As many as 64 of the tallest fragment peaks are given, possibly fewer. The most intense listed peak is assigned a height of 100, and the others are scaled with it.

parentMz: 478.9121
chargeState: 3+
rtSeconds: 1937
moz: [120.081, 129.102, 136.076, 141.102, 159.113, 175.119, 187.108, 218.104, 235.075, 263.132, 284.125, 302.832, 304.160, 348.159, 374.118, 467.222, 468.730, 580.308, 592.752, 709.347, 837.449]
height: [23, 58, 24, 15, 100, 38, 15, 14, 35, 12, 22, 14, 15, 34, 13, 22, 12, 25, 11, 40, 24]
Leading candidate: SVPADQKELYER (very strong)
Modifications: none
Monoisotopic mass: 1433.7151 Da
Cleavages seen: 7 of 11
Observed mass: 1433.714 Da
Peak assignments: y1 (175.12), y2 (304.16), y3 (467.22), y4 (580.31), y5 (709.35), y6 (837.45), b2 (187.11), a2 (159.11), internal PAD (284.13), imm. Y (136.08)

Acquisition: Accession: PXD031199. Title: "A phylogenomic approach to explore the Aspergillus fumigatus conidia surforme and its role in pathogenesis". Protein cleavage by trypsin. The instrument used was Q Exactive HF.